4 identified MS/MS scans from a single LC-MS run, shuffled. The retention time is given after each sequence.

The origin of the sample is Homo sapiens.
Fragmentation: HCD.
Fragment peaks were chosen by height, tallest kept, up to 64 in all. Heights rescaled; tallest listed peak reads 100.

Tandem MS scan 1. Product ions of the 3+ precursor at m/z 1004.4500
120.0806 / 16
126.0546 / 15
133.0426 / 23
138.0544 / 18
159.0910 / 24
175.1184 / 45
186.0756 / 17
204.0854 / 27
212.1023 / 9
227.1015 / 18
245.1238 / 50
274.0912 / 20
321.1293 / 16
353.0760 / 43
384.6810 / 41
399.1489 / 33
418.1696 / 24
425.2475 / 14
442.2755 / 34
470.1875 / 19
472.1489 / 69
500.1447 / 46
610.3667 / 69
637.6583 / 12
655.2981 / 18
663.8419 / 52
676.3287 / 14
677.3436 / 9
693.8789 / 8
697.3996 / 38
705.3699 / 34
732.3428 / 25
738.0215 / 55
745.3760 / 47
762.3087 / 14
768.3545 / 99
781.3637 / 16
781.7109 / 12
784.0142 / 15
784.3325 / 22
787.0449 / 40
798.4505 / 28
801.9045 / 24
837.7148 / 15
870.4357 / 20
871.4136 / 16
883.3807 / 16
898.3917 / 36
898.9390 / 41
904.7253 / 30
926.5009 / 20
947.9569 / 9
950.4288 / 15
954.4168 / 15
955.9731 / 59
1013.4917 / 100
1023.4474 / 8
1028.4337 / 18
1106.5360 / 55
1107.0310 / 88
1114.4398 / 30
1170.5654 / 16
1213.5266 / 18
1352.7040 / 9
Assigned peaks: {"y1 +R": 175.1184, "y4 +PGL": 442.2755, "y6 +PA": 610.3667, "y7 +S": 697.3996, "y8 +T": 798.4505, "y9 +Q": 926.5009, "y11 +ED": 1170.5654, "y12^2+ +R": 663.8419, "y13^2+ +Y": 745.3760, "y14^2+ +L": 801.9045, "y15^2+ +H": 870.4357, "y16^2+ +G": 898.9390, "y17^2+ +N": 955.9731, "y18^2+ +D": 1013.4917, "y19^2+ +W": 1106.5360, "y4-NH3": 425.2475, "b5-H2O": 418.1696, "F immonium": 120.0806, "C(cam) immonium": 133.0426, "W immonium": 159.0910, "y19^2+ isotope": 1107.0310}
Leading candidate: AYGSGGC(cam)FWDNGHLYREDQTSPAPGLR - 90%
RT: 32.9 min

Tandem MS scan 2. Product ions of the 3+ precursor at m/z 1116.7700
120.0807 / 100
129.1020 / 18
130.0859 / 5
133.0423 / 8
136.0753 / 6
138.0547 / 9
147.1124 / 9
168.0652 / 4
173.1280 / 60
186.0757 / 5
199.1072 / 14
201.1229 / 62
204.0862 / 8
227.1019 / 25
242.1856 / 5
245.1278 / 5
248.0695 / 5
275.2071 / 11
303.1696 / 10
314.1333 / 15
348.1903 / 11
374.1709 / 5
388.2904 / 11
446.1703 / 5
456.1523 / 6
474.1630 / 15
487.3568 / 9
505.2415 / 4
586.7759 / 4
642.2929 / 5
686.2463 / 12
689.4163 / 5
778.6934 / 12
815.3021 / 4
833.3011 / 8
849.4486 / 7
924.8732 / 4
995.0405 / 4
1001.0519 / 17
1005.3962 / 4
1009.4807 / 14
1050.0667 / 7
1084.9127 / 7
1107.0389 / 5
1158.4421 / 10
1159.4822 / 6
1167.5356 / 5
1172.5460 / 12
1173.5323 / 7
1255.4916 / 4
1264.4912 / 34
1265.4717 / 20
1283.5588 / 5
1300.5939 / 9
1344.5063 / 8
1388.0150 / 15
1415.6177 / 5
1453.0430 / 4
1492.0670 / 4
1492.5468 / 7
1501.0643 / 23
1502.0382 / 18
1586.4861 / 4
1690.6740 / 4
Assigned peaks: {"y1 +K": 147.1124, "y2 +K": 275.2071, "y3 +L": 388.2904, "y4 +V": 487.3568, "y6 +SD": 689.4163, "y7 +C(cam)": 849.4486, "y8 +C(cam)": 1009.4807, "y8^2+": 505.2415, "y9 +Y": 1172.5460, "y9^2+": 586.7759, "y10 +Q": 1300.5939, "y11 +D": 1415.6177, "y13 +C(cam)D": 1690.6740, "y15^2+ +GT": 924.8732, "y17^2+ +C(cam)C(cam)": 1084.9127, "y18^2+ +F": 1158.4421, "y20^2+ +PD": 1264.4912, "y21^2+ +C(cam)": 1344.5063, "y22^2+ +S": 1388.0150, "y24^2+ +PE": 1501.0643, "y25^3+ +F": 1050.0667, "b2 +SL": 201.1229, "b3 +F": 348.1903, "y1-H2O": 129.1020, "y1-NH3": 130.0859, "y10-NH3": 1283.5588, "y10-NH3^2+": 642.2929, "y20-H2O^2+": 1255.4916, "y24-H2O^2+": 1492.0670, "y24-NH3^2+": 1492.5468, "a2": 173.1280, "internal PE-CO": 199.1072, "internal PE": 227.1019, "internal LK": 242.1856, "internal FP": 245.1278, "internal SC(cam)": 248.0695, "internal PES": 314.1333, "internal FPE": 374.1709, "internal PESC(cam)": 474.1630, "internal PESC(cam)PD": 686.2463, "F immonium": 120.0807, "C(cam) immonium": 133.0423, "Y immonium": 136.0753}
Leading candidate: SLFPESC(cam)PDFC(cam)C(cam)GTC(cam)DDQYC(cam)C(cam)SDVLKK - 99%
RT: 34.7 min

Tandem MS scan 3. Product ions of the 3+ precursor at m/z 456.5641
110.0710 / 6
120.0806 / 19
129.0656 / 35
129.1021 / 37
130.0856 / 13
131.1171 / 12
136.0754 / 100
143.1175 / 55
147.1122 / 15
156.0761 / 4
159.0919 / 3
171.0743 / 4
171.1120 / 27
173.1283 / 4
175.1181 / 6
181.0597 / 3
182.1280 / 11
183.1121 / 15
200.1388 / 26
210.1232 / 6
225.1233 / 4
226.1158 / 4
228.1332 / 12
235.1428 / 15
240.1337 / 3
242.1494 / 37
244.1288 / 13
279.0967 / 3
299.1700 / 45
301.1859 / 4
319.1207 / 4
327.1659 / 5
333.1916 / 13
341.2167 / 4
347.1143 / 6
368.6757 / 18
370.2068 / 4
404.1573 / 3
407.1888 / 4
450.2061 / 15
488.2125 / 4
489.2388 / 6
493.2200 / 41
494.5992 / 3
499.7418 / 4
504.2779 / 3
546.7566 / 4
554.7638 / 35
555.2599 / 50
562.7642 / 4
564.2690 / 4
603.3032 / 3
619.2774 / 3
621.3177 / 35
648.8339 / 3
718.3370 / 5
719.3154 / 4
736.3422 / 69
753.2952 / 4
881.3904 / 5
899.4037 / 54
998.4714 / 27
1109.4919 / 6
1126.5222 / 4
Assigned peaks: {"y1 +K": 147.1122, "y2 +W": 333.1916, "y3 +C(cam)": 493.2200, "y4 +K": 621.3177, "y5 +N(deam)": 736.3422, "y5^2+": 368.6757, "y6 +Y": 899.4037, "y6^2+": 450.2061, "y7 +V": 998.4714, "y7^2+": 499.7418, "y8 +Q": 1126.5222, "b2 +AG": 129.0656, "b3 +L": 242.1494, "b4 +Q": 370.2068, "y1-H2O": 129.1021, "y1-NH3": 130.0856, "y4-H2O": 603.3032, "y5-NH3": 719.3154, "y8-NH3^2+": 555.2599, "internal GL-CO": 143.1175, "internal GL": 171.1120, "internal QV-CO": 200.1388, "internal QV": 228.1332, "internal N(deam)K": 244.1288, "internal YN(deam)": 279.0967, "internal GLQ": 299.1700, "internal C(cam)W-CO": 319.1207, "internal LQV": 341.2167, "internal C(cam)W": 347.1143, "internal N(deam)KC(cam)": 404.1573, "internal YN(deam)K": 407.1888, "internal LQVY": 504.2779, "Y immonium": 136.0754, "W immonium": 159.0919}
Leading candidate: AGLQVYN(deam)KC(cam)WK - 99%
RT: 26.4 min

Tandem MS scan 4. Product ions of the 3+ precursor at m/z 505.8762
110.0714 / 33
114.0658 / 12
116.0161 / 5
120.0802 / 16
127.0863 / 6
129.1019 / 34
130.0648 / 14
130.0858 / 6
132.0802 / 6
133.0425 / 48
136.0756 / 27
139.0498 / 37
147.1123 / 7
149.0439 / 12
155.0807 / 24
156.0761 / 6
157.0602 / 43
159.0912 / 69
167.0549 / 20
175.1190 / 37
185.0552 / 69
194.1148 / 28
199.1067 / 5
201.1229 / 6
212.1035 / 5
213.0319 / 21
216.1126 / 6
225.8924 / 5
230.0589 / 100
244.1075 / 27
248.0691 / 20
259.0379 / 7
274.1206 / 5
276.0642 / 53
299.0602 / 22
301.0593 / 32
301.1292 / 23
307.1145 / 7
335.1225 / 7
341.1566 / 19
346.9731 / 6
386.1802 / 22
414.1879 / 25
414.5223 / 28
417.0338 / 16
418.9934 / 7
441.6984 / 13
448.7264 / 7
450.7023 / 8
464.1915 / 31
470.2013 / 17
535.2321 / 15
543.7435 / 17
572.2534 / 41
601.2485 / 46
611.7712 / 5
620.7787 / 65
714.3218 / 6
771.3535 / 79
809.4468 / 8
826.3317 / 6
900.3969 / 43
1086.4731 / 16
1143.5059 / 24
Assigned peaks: {"y1 +R": 175.1190, "y3 +C(cam)E": 464.1915, "y4 +H": 601.2485, "y4^2+": 301.1292, "y6 +GL": 771.3535, "y6^2+": 386.1802, "y7 +E": 900.3969, "y7^2+": 450.7023, "y8 +W": 1086.4731, "y8^2+": 543.7435, "y9 +G": 1143.5059, "y9^2+": 572.2534, "y10^2+ +P": 620.7787, "y10^3+": 414.1879, "b2 +C(cam)D": 276.0642, "y7-H2O^2+": 441.6984, "y8-NH3^2+": 535.2321, "y10-H2O^2+": 611.7712, "a1": 133.0425, "a2": 248.0691, "internal PG-CO": 127.0863, "internal PG": 155.0807, "internal GW-CO": 216.1126, "internal GW": 244.1075, "internal PGWE": 470.2013, "H immonium": 110.0714, "W immonium": 159.0912, "y10^3+ isotope": 414.5223}
Leading candidate: C(cam)DPGWEGLHC(cam)ER - 99%
RT: 24.0 min